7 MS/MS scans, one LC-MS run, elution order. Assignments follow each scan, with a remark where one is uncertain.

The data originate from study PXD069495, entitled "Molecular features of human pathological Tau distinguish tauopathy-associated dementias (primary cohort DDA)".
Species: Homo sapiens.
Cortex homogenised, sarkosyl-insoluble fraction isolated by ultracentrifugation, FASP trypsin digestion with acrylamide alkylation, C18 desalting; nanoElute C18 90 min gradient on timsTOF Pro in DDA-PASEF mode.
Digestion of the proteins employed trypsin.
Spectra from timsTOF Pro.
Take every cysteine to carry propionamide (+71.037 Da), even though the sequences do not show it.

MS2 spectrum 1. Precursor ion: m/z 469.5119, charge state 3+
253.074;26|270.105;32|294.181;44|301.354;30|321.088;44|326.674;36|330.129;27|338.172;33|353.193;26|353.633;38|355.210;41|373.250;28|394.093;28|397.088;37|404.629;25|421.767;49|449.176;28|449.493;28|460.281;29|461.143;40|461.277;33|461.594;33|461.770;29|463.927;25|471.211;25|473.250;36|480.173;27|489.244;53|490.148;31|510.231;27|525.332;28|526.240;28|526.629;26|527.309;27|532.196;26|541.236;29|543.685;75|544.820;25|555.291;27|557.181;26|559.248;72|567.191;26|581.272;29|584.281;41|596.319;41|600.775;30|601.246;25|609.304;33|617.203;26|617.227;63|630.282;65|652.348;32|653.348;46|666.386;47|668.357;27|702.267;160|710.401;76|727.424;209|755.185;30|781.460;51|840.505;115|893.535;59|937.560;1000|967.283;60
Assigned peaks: no ion series assigned
Possible identities: not identified

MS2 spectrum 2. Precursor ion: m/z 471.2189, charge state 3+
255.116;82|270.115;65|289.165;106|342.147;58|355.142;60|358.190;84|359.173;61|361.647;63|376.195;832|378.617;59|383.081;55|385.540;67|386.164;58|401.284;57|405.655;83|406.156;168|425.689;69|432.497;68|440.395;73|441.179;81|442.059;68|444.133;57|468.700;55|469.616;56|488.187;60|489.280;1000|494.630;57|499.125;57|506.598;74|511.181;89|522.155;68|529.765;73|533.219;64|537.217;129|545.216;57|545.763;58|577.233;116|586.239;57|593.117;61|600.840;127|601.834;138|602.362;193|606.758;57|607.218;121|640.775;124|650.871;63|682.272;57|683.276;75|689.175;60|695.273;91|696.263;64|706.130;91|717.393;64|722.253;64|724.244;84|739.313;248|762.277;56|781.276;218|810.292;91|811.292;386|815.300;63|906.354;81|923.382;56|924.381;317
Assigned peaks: no ion series assigned
Possible identities: no peptide assigned

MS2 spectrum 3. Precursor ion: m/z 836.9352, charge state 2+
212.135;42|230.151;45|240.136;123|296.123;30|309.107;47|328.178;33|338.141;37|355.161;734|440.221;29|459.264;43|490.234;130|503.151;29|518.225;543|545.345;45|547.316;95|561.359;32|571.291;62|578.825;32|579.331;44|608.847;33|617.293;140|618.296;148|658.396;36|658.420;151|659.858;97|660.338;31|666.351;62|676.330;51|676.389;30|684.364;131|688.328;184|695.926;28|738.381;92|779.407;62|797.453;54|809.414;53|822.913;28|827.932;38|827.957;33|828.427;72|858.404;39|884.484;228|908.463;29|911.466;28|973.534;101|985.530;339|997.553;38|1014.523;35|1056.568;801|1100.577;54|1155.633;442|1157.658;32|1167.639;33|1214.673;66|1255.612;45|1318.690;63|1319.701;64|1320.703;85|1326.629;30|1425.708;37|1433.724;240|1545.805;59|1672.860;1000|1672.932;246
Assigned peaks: no ion series assigned
Possible identities: none found

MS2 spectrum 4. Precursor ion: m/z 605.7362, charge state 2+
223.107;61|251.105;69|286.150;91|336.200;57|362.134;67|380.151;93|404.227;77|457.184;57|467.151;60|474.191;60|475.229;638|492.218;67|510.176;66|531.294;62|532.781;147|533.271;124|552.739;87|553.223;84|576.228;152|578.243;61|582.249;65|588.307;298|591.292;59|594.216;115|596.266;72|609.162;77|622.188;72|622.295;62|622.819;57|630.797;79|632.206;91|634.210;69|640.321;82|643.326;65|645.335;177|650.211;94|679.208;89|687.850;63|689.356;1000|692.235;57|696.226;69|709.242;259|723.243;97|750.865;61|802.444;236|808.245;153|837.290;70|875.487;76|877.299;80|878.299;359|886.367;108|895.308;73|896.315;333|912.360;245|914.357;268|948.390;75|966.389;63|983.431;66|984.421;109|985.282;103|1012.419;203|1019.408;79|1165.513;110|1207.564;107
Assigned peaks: no ion series assigned
Possible identities: unknown

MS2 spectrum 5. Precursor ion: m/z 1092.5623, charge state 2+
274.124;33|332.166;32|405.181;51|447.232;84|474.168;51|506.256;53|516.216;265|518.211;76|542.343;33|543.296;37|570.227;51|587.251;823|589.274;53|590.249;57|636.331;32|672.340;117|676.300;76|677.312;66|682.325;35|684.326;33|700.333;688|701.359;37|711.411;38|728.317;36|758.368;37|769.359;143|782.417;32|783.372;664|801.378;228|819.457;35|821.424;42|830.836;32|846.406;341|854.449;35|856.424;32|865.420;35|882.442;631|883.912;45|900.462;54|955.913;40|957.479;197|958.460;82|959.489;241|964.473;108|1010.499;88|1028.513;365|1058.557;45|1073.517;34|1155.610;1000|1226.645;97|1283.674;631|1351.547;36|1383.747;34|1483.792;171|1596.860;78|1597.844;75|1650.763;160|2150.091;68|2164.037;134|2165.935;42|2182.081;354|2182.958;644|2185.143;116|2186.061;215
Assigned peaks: no ion series assigned
Possible identities: no peptide assigned

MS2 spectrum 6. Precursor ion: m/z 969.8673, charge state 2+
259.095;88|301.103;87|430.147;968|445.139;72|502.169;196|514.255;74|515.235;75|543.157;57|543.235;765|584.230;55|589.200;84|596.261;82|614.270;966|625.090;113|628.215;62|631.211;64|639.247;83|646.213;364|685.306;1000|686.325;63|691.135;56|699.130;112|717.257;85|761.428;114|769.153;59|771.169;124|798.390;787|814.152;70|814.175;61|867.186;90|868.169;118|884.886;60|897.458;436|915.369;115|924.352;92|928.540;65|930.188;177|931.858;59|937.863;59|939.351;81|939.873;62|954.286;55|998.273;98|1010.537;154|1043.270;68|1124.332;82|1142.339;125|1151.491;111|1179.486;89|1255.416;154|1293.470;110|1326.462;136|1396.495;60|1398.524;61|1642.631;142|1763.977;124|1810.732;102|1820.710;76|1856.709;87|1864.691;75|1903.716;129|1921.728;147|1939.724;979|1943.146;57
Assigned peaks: no ion series assigned
Possible identities: no peptide assigned

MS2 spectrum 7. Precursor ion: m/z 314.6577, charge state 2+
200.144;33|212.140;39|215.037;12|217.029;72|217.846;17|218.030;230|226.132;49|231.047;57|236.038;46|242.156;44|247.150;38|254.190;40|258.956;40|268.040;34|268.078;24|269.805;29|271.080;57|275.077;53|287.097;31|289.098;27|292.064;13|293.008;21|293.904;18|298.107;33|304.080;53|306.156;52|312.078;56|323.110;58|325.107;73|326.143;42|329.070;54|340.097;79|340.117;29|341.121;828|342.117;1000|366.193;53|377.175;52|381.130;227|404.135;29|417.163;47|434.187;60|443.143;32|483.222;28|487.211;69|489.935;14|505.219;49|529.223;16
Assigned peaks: no ion series assigned
Possible identities: no confident match